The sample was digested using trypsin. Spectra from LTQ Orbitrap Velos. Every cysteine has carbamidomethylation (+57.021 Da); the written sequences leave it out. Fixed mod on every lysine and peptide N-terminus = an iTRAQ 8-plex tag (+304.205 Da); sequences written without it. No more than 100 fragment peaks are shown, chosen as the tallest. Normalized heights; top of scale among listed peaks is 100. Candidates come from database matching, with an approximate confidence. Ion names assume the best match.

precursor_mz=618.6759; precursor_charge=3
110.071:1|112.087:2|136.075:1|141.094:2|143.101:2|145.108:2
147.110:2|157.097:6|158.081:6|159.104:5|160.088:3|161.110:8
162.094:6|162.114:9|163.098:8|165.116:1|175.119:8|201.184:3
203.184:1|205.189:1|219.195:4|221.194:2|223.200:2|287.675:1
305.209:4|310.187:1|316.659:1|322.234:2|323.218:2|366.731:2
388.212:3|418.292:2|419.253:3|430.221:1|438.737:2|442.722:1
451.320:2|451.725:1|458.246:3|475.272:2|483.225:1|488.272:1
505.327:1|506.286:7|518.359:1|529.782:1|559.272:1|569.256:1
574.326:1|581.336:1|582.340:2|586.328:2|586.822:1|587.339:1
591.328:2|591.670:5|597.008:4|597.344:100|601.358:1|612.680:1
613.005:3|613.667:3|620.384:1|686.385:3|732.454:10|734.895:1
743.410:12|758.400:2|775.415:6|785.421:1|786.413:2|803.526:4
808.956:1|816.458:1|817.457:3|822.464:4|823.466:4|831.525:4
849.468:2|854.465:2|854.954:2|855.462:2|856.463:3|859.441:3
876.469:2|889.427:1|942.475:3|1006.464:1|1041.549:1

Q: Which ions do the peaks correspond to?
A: 175.119 y1 +R, 475.272 y4 +GSR, 287.675 y5++ +V, 775.415 y7 +SN, 388.212 y7++, 876.469 y8 +T, 438.737 y8++, 419.253 b1 +N, 506.286 b2 +S, 732.454 b4 +IL, 831.525 b5 +V, 458.246 y4-NH3, 758.400 y7-NH3, 859.441 y8-NH3, 430.221 y8-NH3++, 1006.464 y9-NH3, 488.272 b2-H2O, 601.358 b3-H2O, 803.526 a5, 597.344 parent-CH4SO+++, 612.680 parent-H2O+++, 613.005 parent-NH3+++, 112.087 imm(R-NH3)

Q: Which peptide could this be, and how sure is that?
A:
* NSILVM[Oxidation]TSNVGSRR [0.99]